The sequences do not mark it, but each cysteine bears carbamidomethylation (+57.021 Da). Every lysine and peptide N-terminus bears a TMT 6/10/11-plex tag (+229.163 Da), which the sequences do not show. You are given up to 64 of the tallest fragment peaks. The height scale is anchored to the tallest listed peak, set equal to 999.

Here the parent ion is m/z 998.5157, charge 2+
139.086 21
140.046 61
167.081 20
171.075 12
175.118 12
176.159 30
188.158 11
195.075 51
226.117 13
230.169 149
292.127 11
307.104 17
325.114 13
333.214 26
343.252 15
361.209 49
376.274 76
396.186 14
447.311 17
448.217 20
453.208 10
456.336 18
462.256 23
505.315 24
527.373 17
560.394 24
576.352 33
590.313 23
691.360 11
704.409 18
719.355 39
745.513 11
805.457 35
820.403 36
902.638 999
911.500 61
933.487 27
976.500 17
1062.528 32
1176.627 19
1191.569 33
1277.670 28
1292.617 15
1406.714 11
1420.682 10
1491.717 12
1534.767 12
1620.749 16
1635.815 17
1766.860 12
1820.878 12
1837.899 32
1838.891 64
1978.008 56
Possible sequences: {"MTQQ(deam)TLEETQAEK": "near certain, 99%"}
Monoisotopic mass: 1995.0236 Da
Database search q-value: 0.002
From protein: Myosin motor domain-containing protein (NEMVEDRAFT_v1g60683, A7RUF8)
Observed mass: 1995.017 Da
Stretches of unproven order: none
Fragment ions:
139.086 21 ?
140.046 61 ?
167.081 20 ?
171.075 12 ?
175.118 12 ?
176.159 30 ?
188.158 11 ?
195.075 51 ?
226.117 13 ?
230.169 149 intact tag
292.127 11 ?
307.104 17 ?
325.114 13 ?
333.214 26 a1
343.252 15 ?
361.209 49 b1
376.274 76 y1
396.186 14 ?
447.311 17 ?
448.217 20 ?
453.208 10 ?
456.336 18 ?
462.256 23 b2
505.315 24 y2
527.373 17 ?
560.394 24 ?
576.352 33 y3
590.313 23 b3
691.360 11 a4
704.409 18 y4
719.355 39 b4
745.513 11 ?
805.457 35 y5
820.403 36 b5
902.638 999 ?
911.500 61 ?
933.487 27 b6
976.500 17 ?
1062.528 32 b7
1176.627 19 y8
1191.569 33 b8
1277.670 28 y9
1292.617 15 b9
1406.714 11 y10
1420.682 10 b10
1491.717 12 b11
1534.767 12 y11
1620.749 16 b12
1635.815 17 y12
1766.860 12 ?
1820.878 12 ?
1837.899 32 ?
1838.891 64 ?
1978.008 56 ?

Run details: Sample origin: Nematostella vectensis. The proteins had been digested by trypsin. Measured on Q Exactive.